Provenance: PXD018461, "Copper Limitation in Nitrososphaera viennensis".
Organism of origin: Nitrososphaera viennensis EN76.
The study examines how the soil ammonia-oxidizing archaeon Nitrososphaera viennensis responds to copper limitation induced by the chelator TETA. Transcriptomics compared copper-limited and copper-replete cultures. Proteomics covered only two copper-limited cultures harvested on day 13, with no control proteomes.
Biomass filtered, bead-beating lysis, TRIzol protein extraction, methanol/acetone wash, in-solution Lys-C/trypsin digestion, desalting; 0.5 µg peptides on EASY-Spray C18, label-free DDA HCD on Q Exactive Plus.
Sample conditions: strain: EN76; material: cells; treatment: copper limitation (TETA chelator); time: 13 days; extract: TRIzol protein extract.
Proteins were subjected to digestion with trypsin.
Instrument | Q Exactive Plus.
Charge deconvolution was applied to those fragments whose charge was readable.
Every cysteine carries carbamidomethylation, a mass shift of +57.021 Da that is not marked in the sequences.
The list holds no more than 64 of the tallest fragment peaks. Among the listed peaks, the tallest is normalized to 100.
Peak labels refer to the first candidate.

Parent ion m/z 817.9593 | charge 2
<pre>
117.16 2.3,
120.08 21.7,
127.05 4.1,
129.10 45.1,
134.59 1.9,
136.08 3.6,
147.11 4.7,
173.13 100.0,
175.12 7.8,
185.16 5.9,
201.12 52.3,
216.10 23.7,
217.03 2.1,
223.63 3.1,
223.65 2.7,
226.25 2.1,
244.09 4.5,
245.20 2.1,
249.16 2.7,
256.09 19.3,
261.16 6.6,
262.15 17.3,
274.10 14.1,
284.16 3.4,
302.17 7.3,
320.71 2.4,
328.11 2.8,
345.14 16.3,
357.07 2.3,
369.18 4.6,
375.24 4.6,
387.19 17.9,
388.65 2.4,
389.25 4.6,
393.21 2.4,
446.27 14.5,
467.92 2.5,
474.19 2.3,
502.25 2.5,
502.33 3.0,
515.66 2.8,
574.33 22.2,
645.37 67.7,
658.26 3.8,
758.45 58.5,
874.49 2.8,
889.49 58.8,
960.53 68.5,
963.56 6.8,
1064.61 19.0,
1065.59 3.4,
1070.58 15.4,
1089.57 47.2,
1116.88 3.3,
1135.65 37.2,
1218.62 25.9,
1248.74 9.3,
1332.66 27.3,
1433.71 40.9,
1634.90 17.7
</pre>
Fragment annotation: 147.11 -> y1, 261.16 -> y2, 389.25 -> y3, 502.33 -> y4, 963.56 -> y8, 1064.61 -> y9, 1135.65 -> y10, 1248.74 -> y11, 274.10 -> b3, 387.19 -> b4, 129.10 -> y1-H2O, 127.05 -> b2-H2O, 256.09 -> b3-H2O, 369.18 -> b4-H2O, 120.08 -> F immonium
ID: GSELLATFVSQIKNK [confident]
Monoisotopic mass: 1633.9039 Da | Bond coverage: 9 of 14 | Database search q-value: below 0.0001 | Precursor neutral mass: 1633.904 Da